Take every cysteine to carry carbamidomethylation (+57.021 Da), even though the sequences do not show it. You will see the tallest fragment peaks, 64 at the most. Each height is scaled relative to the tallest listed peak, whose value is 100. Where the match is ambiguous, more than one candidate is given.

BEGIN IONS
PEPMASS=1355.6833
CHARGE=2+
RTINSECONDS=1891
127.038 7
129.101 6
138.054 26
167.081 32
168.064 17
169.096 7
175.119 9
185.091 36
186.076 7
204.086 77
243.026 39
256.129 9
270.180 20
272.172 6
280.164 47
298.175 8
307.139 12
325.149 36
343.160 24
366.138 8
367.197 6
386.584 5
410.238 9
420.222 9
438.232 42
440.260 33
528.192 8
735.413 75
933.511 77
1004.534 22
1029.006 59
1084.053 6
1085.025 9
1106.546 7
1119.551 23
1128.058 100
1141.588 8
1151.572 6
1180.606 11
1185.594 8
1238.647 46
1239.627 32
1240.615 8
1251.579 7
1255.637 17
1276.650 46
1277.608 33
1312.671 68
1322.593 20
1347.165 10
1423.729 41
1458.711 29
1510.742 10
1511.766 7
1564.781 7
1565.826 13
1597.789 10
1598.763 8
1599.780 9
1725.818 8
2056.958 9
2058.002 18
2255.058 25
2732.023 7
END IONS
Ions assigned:
m/z 175.119: y1
m/z 272.172: y2
m/z 440.260: y4
m/z 735.413: y7
m/z 933.511: y9
m/z 1004.534: y10
m/z 1255.637: y13
m/z 1423.729: y15
m/z 1597.789: y17
m/z 1029.006: y21 2+
m/z 1128.058: y23 2+
m/z 1276.650: y26 2+
m/z 256.129: b3
m/z 343.160: b4
m/z 1180.606: y12-H2O
m/z 1238.647: y13-NH3
m/z 1119.551: y23-NH3 2+
m/z 325.149: b4-H2O
m/z 438.232: b5-H2O
m/z 1347.165: prec-NH3 2+
m/z 167.081: int PS-H2O
m/z 169.096: int AP
m/z 185.091: int PS
m/z 280.164: int PSI-H2O
m/z 298.175: int PSI
m/z 367.197: int PTPA
Match: SAPSIPTPAYQSSPAGGHAPTPPTPAPR
How sure: 0.99
Elemental formula: C120H184N34O38
Calculated monoisotopic mass: 2709.3511 Da
Explained intensity: 58%
Source protein: Programmed cell death 6-interacting protein (PDCD6IP, Q8WUM4)
Protein positions: 718-745
Measured neutral mass: 2709.352 Da
Residues whose order the peaks leave open: S1-A2, P6-T7, P8-Q11, P14-A15, G16-H18, P20-T21, P22-T24, P25-A26

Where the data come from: Organism: Homo sapiens. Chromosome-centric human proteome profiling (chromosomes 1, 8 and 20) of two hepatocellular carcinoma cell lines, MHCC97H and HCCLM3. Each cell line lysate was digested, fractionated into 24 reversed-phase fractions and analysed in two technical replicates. Sample conditions: run type: fraction series; strain: MHCC97H; material: cells; health: hepatocellular carcinoma; method: Q Exactive, data-dependent LC-MS/MS. Fragmentation mode: HCD.